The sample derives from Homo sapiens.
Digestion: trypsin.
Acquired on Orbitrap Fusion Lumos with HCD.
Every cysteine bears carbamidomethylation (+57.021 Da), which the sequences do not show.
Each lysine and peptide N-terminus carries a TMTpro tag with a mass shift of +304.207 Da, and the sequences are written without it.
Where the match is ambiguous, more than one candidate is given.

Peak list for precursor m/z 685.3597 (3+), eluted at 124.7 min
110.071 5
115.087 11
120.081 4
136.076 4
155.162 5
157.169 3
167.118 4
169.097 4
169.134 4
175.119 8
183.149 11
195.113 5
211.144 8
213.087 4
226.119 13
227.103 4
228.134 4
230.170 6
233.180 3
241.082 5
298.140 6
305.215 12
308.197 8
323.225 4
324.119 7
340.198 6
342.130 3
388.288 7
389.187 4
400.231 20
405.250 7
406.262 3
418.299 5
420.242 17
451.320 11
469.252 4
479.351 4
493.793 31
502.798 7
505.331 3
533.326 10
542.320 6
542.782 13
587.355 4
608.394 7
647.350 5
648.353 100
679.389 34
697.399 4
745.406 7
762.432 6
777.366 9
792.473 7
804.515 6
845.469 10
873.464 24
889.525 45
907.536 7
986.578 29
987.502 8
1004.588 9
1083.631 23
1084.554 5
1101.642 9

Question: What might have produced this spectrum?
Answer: DLDPQPPPLPLS(ph)PQR 99%

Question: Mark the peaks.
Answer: y(1) 175.119, y(3) 400.231, y(6) 777.366, y(6)^2 389.187, y(8) 987.502, y(9) 1084.554, y(9)^2 542.782, b(1) 420.242, b(2) 533.326, b(3) 648.353, b(4) 745.406, b(5) 873.464, y(4)-H3PO4 469.252, y(6)-H3PO4 679.389, y(6)-H3PO4^2 340.198, y(7)-H3PO4 792.473, y(8)-H3PO4 889.525, y(9)-H3PO4 986.578, y(9)-H3PO4^2 493.793, y(10)-H3PO4 1083.631, y(10)-H3PO4^2 542.320, a(2) 505.331, a(5) 845.469, internal PP-CO 167.118, internal PL-CO 183.149, internal PP 195.113, internal PL 211.144, internal DP 213.087, internal PQ 226.119, internal PPL 308.197, internal PPPL 405.250, intact tag 305.215

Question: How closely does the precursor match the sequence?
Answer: The mass error is +0.1 ppm, as the calculated m/z is 685.3596.